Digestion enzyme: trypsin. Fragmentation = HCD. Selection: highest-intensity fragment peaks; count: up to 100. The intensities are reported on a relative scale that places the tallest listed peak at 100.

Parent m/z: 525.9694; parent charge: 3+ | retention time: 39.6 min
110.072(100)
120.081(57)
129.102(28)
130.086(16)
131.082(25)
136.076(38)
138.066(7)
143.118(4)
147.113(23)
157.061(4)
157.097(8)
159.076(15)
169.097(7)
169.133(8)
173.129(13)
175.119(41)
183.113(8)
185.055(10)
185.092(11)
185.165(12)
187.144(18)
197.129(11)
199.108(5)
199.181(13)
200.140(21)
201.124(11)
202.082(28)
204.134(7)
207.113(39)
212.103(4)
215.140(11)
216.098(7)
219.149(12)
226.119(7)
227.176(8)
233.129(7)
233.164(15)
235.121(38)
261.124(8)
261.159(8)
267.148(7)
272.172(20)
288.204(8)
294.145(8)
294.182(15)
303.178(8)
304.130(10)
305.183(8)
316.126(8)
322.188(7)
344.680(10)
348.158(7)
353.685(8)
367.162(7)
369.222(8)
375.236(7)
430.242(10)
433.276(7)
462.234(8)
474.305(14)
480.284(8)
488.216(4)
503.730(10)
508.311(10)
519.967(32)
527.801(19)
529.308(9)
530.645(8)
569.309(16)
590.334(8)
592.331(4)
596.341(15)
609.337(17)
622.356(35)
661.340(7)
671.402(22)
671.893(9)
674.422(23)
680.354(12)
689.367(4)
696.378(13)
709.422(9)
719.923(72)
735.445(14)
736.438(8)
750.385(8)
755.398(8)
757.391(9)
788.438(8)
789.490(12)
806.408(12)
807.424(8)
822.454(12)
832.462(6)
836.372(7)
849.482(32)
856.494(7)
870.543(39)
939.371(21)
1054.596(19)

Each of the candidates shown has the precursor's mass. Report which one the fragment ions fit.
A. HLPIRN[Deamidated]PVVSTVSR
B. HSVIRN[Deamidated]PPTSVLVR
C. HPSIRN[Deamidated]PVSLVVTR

C.

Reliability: confident, 99%
Ion assignments: 175.119 y1; 375.236 y3; 474.305 y4; 674.422 y6; 870.543 y8; 671.402 y12²⁺; 719.923 y13²⁺; 480.284 y13³⁺; 235.121 b2; 353.685 b6²⁺; 344.680 b6-H2O²⁺; 592.331 b11-H2O²⁺; 519.967 precursor-H2O³⁺; 569.309 int PSIRN[Deamidated]; 110.072 immonium H